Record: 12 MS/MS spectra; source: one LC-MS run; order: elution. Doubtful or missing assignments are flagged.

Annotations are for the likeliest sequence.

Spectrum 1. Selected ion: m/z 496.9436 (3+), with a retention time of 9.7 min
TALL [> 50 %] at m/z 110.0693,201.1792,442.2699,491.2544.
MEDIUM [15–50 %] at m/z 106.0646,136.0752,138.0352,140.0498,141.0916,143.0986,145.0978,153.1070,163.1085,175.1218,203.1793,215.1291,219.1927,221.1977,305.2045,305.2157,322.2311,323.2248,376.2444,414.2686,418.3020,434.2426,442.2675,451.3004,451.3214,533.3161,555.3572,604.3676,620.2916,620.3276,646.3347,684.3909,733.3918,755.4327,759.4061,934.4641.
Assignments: 175.1218: y1 | 434.2426: y4 | 491.2544: y5 | 620.2916: y6 | 733.3918: y7 | 442.2699: b1 | 555.3572: b2 | 684.3909: b3 | 755.4327: b4 | 414.2686: a1 | 110.0693: immonium H
Possible sequences:
  (itraq8)-HLEALEGASTR picked at isotope +1 (firm)
Calculated mass: 1486.8047 Da; Backbone bonds with an ion: 8 of 10; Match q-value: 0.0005

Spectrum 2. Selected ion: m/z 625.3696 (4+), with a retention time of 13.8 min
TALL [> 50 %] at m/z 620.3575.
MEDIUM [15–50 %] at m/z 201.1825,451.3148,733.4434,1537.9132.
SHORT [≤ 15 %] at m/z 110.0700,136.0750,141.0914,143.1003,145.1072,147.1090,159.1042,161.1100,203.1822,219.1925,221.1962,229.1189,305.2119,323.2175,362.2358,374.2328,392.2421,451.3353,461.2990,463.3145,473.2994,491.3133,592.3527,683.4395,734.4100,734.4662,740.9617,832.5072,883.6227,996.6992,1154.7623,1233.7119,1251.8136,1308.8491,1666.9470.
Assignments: 451.3148: y1 | 883.6227: y2 | 996.6992: y3 | 1154.7623: y5 | 1251.8136: y6 | 1308.8491: y7 | 683.4395: y8(2+) | 740.9617: y9(2+) | 1537.9132: y10 | 1666.9470: y11 | 392.2421: b1 | 491.3133: b2 | 620.3575: b3 | 733.4434: b4 | 832.5072: b5 | 473.2994: b2-H2O | 463.3145: a2 | 592.3527: a3 | 229.1189: int. VE | 305.2119: cleaved tag
Possible sequences:
  (itraq8)-SVEIVEGN(deam)GGPGTIK(itraq8)K(itraq8) (good)
Calculated mass: 2497.4520 Da; Backbone bonds with an ion: 14 of 15; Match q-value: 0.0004

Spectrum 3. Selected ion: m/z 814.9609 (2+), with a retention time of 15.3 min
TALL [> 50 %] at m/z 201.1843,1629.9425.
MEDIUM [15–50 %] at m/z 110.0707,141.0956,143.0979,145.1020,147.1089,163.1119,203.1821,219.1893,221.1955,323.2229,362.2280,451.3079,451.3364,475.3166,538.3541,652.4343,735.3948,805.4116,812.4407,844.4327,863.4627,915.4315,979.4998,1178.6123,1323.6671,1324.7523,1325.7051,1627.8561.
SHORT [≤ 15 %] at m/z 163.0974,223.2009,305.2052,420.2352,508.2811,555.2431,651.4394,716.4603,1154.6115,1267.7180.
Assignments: 538.3541: y2 | 651.4394: y3 | 1154.6115: y7 | 475.3166: b2 | 735.3948: b4 | 863.4627: b5 | 1178.6123: b8
Possible sequences:
  (itraq8)-GLMEQDLSK(itraq8) (firm)
Calculated mass: 1627.9065 Da; Backbone bonds with an ion: 6 of 8; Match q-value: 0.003

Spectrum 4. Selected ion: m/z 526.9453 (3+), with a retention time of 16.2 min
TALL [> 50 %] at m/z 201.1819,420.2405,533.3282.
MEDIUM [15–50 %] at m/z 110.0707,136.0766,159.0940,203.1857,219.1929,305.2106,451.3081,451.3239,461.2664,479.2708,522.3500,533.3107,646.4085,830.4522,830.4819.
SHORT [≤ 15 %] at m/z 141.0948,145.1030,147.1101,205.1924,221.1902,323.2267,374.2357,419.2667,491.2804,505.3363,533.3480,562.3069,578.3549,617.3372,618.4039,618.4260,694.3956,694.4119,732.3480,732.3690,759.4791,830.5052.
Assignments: 617.3372: y6 | 732.3690: y7 | 491.2804: b2 | 562.3069: b3 | 159.0940: immonium W | 305.2106: cleaved tag
Possible sequences:
  (itraq8)-GEAWVN(deam)GQSIGR (speculative)

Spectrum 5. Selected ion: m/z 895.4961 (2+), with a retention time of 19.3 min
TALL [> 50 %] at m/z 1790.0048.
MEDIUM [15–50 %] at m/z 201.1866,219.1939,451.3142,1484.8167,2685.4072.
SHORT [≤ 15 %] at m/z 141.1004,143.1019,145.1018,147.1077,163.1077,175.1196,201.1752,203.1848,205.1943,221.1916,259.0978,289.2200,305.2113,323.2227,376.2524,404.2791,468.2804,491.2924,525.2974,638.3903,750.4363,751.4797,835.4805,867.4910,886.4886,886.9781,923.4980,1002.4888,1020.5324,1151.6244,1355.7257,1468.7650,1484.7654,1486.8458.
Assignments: 451.3142: y1 | 923.4980: y5 | 1151.6244: y7 | 468.2804: b1 | 525.2974: b2 | 638.3903: b3 | 751.4797: b4 | 1020.5324: y6-H2O | 886.4886: parent-NH3(2+) | 305.2113: cleaved tag
Possible sequences:
  (itraq8)-YGLLDETQNK(itraq8) picked at isotope +1 (firm)
Calculated mass: 1787.9879 Da; Backbone bonds with an ion: 6 of 9; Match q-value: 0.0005

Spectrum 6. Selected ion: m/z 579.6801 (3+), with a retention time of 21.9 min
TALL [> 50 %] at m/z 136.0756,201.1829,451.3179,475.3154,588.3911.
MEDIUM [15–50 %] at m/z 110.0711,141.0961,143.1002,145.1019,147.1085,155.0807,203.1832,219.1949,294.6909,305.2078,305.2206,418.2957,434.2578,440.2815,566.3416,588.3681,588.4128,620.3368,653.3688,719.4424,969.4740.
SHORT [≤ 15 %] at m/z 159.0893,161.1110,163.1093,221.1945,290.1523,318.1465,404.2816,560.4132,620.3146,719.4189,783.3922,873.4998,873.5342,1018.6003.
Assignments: 451.3179: y1 | 588.3681: y2 | 294.6909: y2(2+) | 1018.6003: y6 | 418.2957: b1 | 475.3154: b2 | 588.4128: b3 | 719.4424: b4 | 873.4998: b6 | 560.4132: a3 | 155.0807: int. PG | 318.1465: int. PGY | 110.0711: immonium H | 136.0756: immonium Y
Possible sequences:
  (itraq8)-IGIMPGYIHK(itraq8) (firm)
Calculated mass: 1736.0269 Da; Backbone bonds with an ion: 7 of 9; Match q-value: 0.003

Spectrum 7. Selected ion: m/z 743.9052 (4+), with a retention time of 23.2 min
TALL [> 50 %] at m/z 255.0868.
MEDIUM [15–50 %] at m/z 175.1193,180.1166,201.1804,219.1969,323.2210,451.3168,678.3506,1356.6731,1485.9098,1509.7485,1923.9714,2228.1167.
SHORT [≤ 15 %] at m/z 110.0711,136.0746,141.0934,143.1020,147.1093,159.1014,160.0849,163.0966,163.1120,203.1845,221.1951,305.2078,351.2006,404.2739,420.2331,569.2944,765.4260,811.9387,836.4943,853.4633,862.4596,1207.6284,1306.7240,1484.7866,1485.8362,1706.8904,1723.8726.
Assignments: 451.3168: y1 | 765.4260: y4 | 836.4943: y5 | 404.2739: b1 | 678.3506: b11(2+) | 1509.7485: b13 | 811.9387: b14(2+) | 1723.8726: b15 | 862.4596: b15(2+) | 1923.9714: b17 | 1706.8904: b15-NH3 | 569.2944: int. PGITAE | 110.0711: immonium H
Possible sequences:
  (itraq8)-VVADAGHSANEPGITAELVAANEK(itraq8) picked at isotope +1 (fair)

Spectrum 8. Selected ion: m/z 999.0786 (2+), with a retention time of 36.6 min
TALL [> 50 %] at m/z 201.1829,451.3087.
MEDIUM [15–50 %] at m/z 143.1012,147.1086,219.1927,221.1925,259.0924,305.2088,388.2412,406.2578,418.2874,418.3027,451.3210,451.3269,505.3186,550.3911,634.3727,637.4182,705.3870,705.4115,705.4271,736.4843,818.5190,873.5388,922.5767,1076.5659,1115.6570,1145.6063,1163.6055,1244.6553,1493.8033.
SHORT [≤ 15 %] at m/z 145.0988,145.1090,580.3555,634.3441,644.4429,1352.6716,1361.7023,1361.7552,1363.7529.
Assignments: 451.3210: y1 | 580.3555: y2 | 1352.6716: y9 | 418.3027: b1 | 873.5388: b5 | 1115.6570: b7
Possible sequences:
  (itraq8)-LLLNDLEAETEK(itraq8) picked at isotope +1 (fair)

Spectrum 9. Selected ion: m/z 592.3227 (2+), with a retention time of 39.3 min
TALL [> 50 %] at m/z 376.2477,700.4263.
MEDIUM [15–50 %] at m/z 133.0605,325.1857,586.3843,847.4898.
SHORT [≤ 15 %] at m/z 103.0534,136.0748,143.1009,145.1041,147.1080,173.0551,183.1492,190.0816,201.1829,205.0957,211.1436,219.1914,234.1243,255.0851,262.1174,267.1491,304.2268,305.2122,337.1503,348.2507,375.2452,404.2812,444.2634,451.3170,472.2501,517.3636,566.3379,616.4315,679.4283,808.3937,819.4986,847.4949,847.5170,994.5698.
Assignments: 133.0605: y1 | 190.0816: y2 | 337.1503: y3 | 808.3937: y7 | 376.2477: b1 | 586.3843: b3 | 700.4263: b4 | 847.4949: b5 | 994.5698: b6 | 173.0551: y2-NH3 | 348.2507: a1 | 819.4986: a5 | 183.1492: int. PL-CO | 205.0957: int. FG | 211.1436: int. PL | 234.1243: int. NF-CO | 262.1174: int. NF | 325.1857: int. PLN | 472.2501: int. PLNF | 305.2122: cleaved tag
Possible sequences:
  (itraq8)-APLNFFGN (firm)
Calculated mass: 1182.6340 Da; Backbone bonds with an ion: 6 of 7; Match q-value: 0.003

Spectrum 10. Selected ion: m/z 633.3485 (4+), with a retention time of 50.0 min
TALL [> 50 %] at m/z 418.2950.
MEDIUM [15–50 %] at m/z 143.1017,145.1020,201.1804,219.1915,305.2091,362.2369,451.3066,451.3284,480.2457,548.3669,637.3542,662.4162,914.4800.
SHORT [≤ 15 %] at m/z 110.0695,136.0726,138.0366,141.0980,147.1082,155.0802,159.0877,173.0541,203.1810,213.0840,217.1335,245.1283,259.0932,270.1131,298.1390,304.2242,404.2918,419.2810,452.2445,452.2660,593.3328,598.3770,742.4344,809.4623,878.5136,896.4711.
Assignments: 451.3066: y1 | 598.3770: y2 | 742.4344: y4 | 914.4800: y6 | 418.2950: b1 | 662.4162: b3 | 896.4711: y6-H2O | 878.5136: b5-H2O | 305.2091: cleaved tag
Possible sequences:
  (itraq8)-LPFFSQPDGPLIGN(deam)GSFK(itraq8) (good)
Calculated mass: 2529.3729 Da; Backbone bonds with an ion: 6 of 17; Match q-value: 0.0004

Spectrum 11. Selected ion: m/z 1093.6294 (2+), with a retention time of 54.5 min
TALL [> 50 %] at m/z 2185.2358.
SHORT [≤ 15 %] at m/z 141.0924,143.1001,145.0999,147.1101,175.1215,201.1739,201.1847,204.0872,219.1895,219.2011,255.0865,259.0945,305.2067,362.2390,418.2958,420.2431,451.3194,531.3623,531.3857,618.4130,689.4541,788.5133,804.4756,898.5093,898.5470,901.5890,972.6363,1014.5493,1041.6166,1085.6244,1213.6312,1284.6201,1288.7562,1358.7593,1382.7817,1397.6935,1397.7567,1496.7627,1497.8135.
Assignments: 175.1215: y1 | 898.5093: y10 | 1213.6312: y13 | 1397.7567: y15 | 418.2958: b1 | 531.3857: b2 | 618.4130: b3 | 689.4541: b4 | 788.5133: b5 | 901.5890: b6 | 972.6363: b7 | 1358.7593: b11 | 2185.2358: parent
Possible sequences:
  (itraq8)-LISAVIAEADAGGSPALVAR picked at isotope +1 (firm)
Calculated mass: 2184.2421 Da; Backbone bonds with an ion: 10 of 19; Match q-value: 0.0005

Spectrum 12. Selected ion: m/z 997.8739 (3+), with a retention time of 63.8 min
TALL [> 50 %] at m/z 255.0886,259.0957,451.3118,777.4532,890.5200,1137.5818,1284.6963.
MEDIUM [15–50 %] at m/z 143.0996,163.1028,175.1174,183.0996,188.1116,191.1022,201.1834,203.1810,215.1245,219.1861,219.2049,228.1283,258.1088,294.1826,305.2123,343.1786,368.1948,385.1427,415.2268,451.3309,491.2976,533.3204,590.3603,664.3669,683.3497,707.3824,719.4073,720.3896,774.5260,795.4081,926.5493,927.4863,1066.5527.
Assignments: 451.3118: y1 | 664.3669: b3 | 777.4532: b4 | 890.5200: b5 | 305.2123: cleaved tag
Possible sequences:
  (itraq8)-MLDLLQEGFSEGLITIN(deam)QMTK(itraq8) picked at isotope +1 (speculative)
  (itraq8)-MLDLLQEGFSEGLITINQMTK(itraq8) picked at isotope +2 (speculative)
  (itraq8)-MLDLLQ(deam)EGFSEGLITINQMTK(itraq8) picked at isotope +1 (speculative)
  (itraq8)-MLDLLQEGFSEGLITINQ(deam)MTK(itraq8) picked at isotope +1 (speculative)

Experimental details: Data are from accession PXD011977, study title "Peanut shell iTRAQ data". The biological source of the sample is Arachis hypogaea. Conditions of this sample: run type: fraction series; material: shell; extract: high-pH reversed-phase peptide fraction; itraq channels: mixed treatment conditions. Peptides were generated by digestion with trypsin. Instrument for these spectra: TripleTOF 5600.